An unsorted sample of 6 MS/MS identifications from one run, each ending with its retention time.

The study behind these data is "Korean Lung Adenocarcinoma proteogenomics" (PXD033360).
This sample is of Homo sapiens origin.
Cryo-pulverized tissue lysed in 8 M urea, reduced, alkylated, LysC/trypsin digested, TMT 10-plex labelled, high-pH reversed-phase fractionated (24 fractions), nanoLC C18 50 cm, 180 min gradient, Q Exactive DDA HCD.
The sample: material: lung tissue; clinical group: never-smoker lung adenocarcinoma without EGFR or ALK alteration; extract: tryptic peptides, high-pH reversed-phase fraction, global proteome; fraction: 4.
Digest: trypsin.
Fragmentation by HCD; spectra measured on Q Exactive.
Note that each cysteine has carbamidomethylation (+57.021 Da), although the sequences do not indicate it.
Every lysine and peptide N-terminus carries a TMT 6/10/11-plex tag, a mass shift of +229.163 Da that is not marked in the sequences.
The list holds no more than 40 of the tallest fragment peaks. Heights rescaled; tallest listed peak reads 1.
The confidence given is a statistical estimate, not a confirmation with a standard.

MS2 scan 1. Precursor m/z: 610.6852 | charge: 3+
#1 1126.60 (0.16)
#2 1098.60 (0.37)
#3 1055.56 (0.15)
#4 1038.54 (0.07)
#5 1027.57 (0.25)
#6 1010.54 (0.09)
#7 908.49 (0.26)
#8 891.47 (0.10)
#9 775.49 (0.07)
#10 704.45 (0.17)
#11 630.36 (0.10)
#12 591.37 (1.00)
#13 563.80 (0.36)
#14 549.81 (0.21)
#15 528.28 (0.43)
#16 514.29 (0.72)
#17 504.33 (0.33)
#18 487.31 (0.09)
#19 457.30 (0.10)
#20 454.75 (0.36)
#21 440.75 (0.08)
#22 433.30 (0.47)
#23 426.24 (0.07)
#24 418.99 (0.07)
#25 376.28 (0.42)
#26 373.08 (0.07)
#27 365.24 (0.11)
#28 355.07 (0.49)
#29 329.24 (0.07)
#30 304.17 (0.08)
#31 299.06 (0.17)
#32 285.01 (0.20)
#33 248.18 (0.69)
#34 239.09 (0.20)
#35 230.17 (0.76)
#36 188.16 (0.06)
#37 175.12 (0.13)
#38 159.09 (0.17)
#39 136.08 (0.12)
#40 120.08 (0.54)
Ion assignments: y1 +K at 376.28, y2 +G at 433.30, y3 +A at 504.33, y4 +S at 591.37, y5 +I at 704.45, y6 +A at 775.49, b6++ at 426.24, b7 +G at 908.49, b7++ at 454.75, b8 +F at 1055.56, b8++ at 528.28, b9 +A at 1126.60, b9++ at 563.80, y3-NH3 at 487.31, b4-NH3 at 630.36, b7-NH3 at 891.47, b8-NH3 at 1038.54, a8 at 1027.57, a9 at 1098.60, imm(F) at 120.08, tag ion at 230.17
Top candidate: RGFGFGGFAISAGK, very strong, 99%
Retention time: 147.4 min

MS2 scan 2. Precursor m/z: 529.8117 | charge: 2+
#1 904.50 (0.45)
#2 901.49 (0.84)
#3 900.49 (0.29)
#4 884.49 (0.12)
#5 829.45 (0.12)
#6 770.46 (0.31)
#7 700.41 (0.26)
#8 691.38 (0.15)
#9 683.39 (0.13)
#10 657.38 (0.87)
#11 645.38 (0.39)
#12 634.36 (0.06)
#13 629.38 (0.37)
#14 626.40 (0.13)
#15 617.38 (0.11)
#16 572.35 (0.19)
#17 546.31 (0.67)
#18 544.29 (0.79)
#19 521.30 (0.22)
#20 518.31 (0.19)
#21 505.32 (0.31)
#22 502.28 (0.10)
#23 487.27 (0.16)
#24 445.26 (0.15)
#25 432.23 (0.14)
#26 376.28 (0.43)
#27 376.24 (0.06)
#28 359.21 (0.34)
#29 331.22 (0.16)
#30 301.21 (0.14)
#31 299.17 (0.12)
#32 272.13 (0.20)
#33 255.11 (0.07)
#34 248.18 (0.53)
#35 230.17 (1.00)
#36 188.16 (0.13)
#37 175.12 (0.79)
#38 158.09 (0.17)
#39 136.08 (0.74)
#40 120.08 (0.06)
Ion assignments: y1 +R at 175.12, y5 at 572.35, y6 +Q at 700.41, b1 +E at 359.21, b2 +Q at 487.27, b3 +G at 544.29, b4 +L at 657.38, b5 +L at 770.46, y1-NH3 at 158.09, y2-NH3 at 272.13, y6-NH3 at 683.39, a1 at 331.22, a4 at 629.38, prec-NH3++ at 521.30, int(QGL) at 299.17, tag ion at 230.17
Top candidate: EQGLLNR, very strong, 99%
Retention time: 95.2 min

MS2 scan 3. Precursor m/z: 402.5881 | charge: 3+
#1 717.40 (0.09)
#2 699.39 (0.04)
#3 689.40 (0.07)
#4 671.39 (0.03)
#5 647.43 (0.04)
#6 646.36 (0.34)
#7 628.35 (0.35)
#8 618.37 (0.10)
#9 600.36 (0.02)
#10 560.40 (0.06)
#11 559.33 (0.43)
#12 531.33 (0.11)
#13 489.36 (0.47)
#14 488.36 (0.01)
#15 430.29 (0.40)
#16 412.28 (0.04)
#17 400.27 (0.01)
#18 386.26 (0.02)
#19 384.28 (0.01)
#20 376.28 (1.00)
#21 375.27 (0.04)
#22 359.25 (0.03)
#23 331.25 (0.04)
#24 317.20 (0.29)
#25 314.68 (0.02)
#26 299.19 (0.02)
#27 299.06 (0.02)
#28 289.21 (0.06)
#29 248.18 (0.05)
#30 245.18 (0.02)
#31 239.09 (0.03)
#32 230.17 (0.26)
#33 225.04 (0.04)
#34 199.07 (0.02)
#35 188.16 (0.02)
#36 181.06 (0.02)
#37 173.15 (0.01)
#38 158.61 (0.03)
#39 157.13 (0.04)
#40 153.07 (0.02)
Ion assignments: y1 +K at 376.28, y2 +L at 489.36, y2++ at 245.18, y3 +A at 560.40, y4 +S at 647.43, b1 +S at 317.20, b2 +L at 430.29, b3 +E at 559.33, b4 +S at 646.36, b5 +A at 717.40, y1-NH3 at 359.25, b2-H2O at 412.28, b4-H2O at 628.35, b5-H2O at 699.39, a1 at 289.21, a3 at 531.33, a4 at 618.37, a5 at 689.40, tag ion at 230.17
Top candidate: SLESALK, very strong, 99%
Retention time: 122.4 min

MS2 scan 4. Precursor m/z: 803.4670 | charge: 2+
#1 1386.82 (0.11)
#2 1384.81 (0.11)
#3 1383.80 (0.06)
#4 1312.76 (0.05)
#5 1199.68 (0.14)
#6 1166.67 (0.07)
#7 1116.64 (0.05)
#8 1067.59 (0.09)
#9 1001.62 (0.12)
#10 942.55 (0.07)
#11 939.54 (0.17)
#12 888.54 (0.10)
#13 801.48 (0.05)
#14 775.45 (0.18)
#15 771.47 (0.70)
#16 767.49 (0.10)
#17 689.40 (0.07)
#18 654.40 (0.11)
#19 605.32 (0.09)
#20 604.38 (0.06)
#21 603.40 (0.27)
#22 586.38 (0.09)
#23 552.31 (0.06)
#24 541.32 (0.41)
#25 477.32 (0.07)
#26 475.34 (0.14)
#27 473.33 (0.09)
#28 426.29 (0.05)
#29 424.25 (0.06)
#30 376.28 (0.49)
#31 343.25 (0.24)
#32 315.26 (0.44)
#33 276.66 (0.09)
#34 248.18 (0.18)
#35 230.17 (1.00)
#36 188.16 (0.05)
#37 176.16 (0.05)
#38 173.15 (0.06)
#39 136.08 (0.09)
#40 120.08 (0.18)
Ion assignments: y1 +K at 376.28, y2 +V at 475.34, y3 +Q at 603.40, y5 +GD at 775.45, y6 +L at 888.54, y7 +L at 1001.62, y8 +D at 1116.64, b1 +I at 343.25, b3 +M[+15.9949]D at 605.32, y3-NH3 at 586.38, y9-CH4SO at 1199.68, b2-CH4SO at 426.29, b3-CH4SO at 541.32, b4-CH4SO at 654.40, b5-CH4SO at 767.49, b7-CH4SO at 939.54, b8-CH4SO at 1067.59, b9-CH4SO at 1166.67, a1 at 315.26, prec-CH4SO++ at 771.47, tag ion at 230.17
Top candidate: IM[+15.9949]DLLGDQVK, very strong, 99%
Retention time: 153.2 min

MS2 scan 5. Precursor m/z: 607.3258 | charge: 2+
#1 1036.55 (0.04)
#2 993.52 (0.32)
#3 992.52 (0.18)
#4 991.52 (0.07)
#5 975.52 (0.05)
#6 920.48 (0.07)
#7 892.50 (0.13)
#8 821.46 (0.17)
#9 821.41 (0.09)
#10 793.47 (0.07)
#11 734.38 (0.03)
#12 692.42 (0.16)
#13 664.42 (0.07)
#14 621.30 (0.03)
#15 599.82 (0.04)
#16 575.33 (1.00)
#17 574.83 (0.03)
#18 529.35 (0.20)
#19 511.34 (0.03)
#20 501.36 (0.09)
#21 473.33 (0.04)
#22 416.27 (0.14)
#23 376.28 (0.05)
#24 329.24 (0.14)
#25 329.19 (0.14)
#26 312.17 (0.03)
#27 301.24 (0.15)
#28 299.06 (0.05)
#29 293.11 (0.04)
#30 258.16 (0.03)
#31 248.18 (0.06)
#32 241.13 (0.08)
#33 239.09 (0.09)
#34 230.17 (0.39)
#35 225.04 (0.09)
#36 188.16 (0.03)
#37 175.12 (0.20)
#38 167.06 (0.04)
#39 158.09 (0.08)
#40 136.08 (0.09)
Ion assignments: y1 +R at 175.12, b1 +V at 329.24, b2 +S at 416.27, b3 +I at 529.35, b4 +Y at 692.42, b5 +E at 821.46, b6 +A at 892.50, y1-NH3 at 158.09, y2-CH4SO at 258.16, y3-CH4SO at 329.19, y5-CH4SO at 621.30, y6-CH4SO at 734.38, b3-H2O at 511.34, a1 at 301.24, a3 at 501.36, a4 at 664.42, a5 at 793.47, prec-CH4SO++ at 575.33, imm(Y) at 136.08, tag ion at 230.17
Top candidate: VSIYEAM[+15.9949]R, very strong, 99%
Retention time: 108.4 min

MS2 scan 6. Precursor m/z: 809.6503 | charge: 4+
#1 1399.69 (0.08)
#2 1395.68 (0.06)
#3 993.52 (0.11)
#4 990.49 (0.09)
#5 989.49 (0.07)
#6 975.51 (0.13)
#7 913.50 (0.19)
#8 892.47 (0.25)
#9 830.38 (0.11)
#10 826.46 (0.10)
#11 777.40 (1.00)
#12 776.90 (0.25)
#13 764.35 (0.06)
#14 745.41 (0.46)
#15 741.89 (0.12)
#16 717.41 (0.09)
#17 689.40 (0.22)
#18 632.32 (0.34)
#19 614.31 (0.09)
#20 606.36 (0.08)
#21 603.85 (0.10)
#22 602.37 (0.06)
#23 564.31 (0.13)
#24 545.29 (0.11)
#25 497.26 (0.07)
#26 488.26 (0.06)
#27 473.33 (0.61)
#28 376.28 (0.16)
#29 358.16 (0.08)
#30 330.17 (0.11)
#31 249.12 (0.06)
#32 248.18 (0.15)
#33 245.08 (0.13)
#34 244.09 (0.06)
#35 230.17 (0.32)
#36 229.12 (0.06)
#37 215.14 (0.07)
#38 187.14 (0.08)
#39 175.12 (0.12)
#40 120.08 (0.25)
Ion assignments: y1 +K at 376.28, y2 +P at 473.33, y3 +E at 602.37, y4 +S at 689.40, y5 +H at 826.46, y6 +S at 913.50, y12++ at 830.38, b3 +NSN at 545.29, b4 +S at 632.32, b5 +L at 745.41, b6 +F at 892.47, b7 +T at 993.52, y11-NH3++ at 764.35, b4-H2O at 614.31, b7-H2O at 975.51, a5 at 717.41, int(TL-CO) at 187.14, int(TL) at 215.14, int(LD) at 229.12, int(DQ) at 244.09, int(DE) at 245.08, int(FT) at 249.12, int(TLD) at 330.17, int(LDE) at 358.16, imm(F) at 120.08, tag ion at 230.17
Top candidate: NSNSLFTLDELIDQDDCISHSEPK, very strong, 99%
Retention time: 164.3 min